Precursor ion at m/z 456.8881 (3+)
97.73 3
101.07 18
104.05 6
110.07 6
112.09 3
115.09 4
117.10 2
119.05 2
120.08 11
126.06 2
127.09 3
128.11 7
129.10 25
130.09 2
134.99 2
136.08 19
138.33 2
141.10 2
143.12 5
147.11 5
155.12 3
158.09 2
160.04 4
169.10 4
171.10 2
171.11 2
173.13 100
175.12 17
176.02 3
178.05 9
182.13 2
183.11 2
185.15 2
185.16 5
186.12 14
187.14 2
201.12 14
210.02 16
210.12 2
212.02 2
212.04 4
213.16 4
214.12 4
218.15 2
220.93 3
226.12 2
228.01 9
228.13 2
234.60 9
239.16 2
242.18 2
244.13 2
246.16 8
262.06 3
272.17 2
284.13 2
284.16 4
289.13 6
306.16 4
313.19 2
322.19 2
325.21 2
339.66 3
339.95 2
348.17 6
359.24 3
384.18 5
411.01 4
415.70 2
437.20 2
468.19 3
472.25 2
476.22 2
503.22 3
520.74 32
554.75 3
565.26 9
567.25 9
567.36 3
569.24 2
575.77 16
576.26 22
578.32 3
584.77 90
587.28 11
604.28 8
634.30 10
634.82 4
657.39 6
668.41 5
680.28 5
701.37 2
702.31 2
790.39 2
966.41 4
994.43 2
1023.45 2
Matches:
  TVQGFRDQMMR (secure)
Chemical formula: C56H93N19O17S2
Monoisotopic mass: 1367.6438 Da
Error: -1.0 ppm
Intensity explained: 54%
Backbone bonds with an ion: 8 of 10
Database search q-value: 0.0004
Neutral mass: 1367.642 Da
Fragment ions: 173.13 [a(2)], 584.77 [y(9)^2+], 520.74 [y(8)^2+], 576.26 [y(9)-NH3^2+], 101.07 [immonium Q], 175.12 [y(1)], 575.77 [y(9)-H2O^2+], 201.12 [b(2)], 120.08 [immonium F], 634.30 [y(10)^2+], 565.26 [y(4)], 104.05 [immonium M], 289.13 [y(2)-NH3], 680.28 [y(5)], 306.16 [y(2)], 112.09 [immonium R-NH3], 437.20 [y(3)], 228.13 [VQ internal], 183.11 [b(2)-H2O], 1023.45 [y(8)-NH3], 158.09 [y(1)-NH3], 476.22 [GFRD internal]

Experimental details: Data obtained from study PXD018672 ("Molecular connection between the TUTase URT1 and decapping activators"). In terms of species, the sample is from Arabidopsis thaliana. Arabidopsis plants expressing tagged URT1 or a mutant form (m1URT1) were used for immunoprecipitation with formaldehyde crosslinking, followed by LC-MS/MS to find URT1 interacting proteins. Tagged-URT1 pull-downs were compared with control pull-downs from Col-0 or GFP-only plants. Protease used: trypsin.